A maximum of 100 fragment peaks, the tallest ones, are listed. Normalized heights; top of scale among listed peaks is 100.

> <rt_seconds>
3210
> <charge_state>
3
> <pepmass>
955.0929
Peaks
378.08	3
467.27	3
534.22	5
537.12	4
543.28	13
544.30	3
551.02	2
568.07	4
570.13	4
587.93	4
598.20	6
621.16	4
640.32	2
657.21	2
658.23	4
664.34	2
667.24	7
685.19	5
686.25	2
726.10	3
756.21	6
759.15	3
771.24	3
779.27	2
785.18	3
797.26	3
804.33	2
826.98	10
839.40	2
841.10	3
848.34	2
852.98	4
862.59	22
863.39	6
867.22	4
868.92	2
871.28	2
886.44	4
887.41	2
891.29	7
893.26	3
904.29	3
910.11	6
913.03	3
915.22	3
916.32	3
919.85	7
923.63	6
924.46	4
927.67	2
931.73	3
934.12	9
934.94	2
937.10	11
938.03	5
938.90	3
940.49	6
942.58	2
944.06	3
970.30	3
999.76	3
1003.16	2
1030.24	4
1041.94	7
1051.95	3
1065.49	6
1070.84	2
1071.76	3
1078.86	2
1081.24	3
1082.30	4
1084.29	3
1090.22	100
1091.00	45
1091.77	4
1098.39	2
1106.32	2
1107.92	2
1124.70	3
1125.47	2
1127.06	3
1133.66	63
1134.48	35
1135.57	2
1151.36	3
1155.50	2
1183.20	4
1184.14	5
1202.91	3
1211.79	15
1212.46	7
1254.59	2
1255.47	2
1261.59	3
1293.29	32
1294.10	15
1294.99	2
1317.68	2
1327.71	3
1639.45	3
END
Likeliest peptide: M[Oxidation]MYGVSPWGDAPIDFENSAHVPC[Propionamide]PR
Match probability: 0.55
Other candidates: MM[Oxidation]YGVSPWGDAPIDFENSAHVPC[Propionamide]PR, 0.45
Too few site-determining ions to place the modification firmly.
Protein: Acetyl-CoA carboxylase 1 (Acaca, Q5SWU9); Residues: 477-501; Organism: Mus musculus
Explained peaks for the first candidate: 543.28 -> y4; 779.27 -> y6; 1327.71 -> y11; 826.98 -> y14^2+; 1090.22 -> y19^2+; 1133.66 -> y20^2+; 1211.79 -> y22^2+; 1293.29 -> y23^2+; 598.20 -> b5; 685.19 -> b6; 667.24 -> b6-H2O; 862.59 -> y15^2+ or y23^3+; 544.30 -> y4 isotope; 686.25 -> b6 isotope

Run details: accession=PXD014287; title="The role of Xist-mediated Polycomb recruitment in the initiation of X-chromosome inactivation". The sample derives from Mus musculus. Sample details: strain: male embryonic stem cells, Xist-TetOP; material: differentiating embryonic stem cells; treatment: doxycycline (Xist induction); dose: 1.5 µg/ml; time: day 3 of differentiation; medium: LIF withdrawal differentiation medium (DMEM, 10% FBS); extract: Xist ChIRP pull-down, SDS-PAGE separated. The digestion used trypsin. Note that the instrument was LTQ Orbitrap Velos. Fragment masses are of low resolution, good to about 0.5 m/z.